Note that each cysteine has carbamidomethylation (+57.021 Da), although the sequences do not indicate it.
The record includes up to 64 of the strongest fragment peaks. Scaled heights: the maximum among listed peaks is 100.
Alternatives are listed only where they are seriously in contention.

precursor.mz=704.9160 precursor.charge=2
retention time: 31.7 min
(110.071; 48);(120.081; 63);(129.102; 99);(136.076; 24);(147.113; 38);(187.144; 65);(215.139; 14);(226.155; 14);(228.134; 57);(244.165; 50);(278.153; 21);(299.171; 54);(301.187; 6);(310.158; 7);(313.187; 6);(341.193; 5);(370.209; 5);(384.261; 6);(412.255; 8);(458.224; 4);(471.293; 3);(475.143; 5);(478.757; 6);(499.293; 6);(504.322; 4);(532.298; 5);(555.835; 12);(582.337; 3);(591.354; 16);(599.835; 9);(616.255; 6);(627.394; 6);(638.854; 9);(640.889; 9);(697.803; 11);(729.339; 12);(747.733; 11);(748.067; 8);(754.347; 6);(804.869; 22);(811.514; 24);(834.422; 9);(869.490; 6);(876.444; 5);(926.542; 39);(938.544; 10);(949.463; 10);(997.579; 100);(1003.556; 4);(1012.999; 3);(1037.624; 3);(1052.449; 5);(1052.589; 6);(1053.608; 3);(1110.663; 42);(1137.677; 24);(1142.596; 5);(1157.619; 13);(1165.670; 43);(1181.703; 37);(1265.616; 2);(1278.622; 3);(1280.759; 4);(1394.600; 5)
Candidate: GAVAIADAIRGGLPK
Estimated confidence: 0.99
Monoisotopic mass: 1407.8198 Da; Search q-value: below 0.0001; Protein match: Ran GTPase-activating protein 1 (RANGAP1, P46060); Location: 280-294; Protein's organism: Homo sapiens; Observed mass: 1407.817 Da; Stretches of unproven order: G1-A2, A8-I9
Peak identities: 129.102 is y1-H2O+ | 147.113 is y1+ | 226.155 is y2-H2O+ | 228.134 is b3+ | 244.165 is y2+ | 299.171 is b4+ | 384.261 is a5+ | 412.255 is b5+ | 471.293 is y5+ | 499.293 is y10++ | 555.835 is y11++ | 591.354 is y12++ | 627.394 is y6+ | 640.889 is y13++ | 811.514 is y8+ | 926.542 is y9+ | 938.544 is b10+ | 997.579 is y10+ | 1052.589 is b12+ | 1110.663 is y11+ | 1137.677 is a13+ | 1165.670 is b13+ | 1181.703 is y12+ | 1280.759 is y13+

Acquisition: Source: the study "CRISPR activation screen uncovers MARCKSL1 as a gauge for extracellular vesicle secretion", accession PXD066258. The analysed material came from Homo sapiens. Digestion protease: trypsin. How were the ions fragmented? By HCD.